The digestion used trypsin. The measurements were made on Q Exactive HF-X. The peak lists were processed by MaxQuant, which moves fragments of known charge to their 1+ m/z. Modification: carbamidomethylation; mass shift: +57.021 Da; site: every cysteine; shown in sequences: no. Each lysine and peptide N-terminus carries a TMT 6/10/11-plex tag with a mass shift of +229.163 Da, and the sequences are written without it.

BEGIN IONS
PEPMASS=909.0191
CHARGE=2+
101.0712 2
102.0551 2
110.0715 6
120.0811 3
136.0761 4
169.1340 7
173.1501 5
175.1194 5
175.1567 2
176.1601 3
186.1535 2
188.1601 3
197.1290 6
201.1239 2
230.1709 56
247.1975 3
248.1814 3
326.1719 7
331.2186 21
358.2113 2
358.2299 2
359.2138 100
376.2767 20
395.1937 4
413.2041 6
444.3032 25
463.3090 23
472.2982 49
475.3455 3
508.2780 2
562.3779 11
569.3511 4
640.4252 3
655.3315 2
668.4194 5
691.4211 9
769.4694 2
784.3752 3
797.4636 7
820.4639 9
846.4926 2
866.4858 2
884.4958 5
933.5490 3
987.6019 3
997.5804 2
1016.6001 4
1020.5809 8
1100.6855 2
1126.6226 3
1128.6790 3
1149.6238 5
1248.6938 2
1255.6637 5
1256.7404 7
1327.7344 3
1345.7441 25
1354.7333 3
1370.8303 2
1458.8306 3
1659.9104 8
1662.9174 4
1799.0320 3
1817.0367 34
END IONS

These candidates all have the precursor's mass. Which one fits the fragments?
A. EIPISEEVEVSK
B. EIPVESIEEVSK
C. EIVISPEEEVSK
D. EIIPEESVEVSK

B
Matching b and y ions: 14 for A, 21 for B, 13 for C and 11 for D.

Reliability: 0.99
Explained peaks: E immonium at 102.0551 | int. PV-CO at 169.1340 | int. PV at 197.1290 | int. SI at 201.1239 | intact tag at 230.1709 | int. PVE at 326.1719 | a1 at 331.2186 | b1 at 359.2138 | y1 at 376.2767 | int. PVES at 413.2041 | a2 at 444.3032 | y2 at 463.3090 | b2 at 472.2982 | y3 at 562.3779 | b3 at 569.3511 | a4 at 640.4252 | int. PVESIE at 655.3315 | b4 at 668.4194 | y4 at 691.4211 | a5 at 769.4694 | b5 at 797.4636 | y5 at 820.4639 | b6-H2O at 866.4858 | b6 at 884.4958 | y6 at 933.5490 | b7 at 997.5804 | y7 at 1020.5809 | b8 at 1126.6226 | y8 at 1149.6238 | y9 at 1248.6938 | b9 at 1255.6637 | y10-H2O at 1327.7344 | y10 at 1345.7441 | b10 at 1354.7333 | y11 at 1458.8306 | precursor at 1817.0367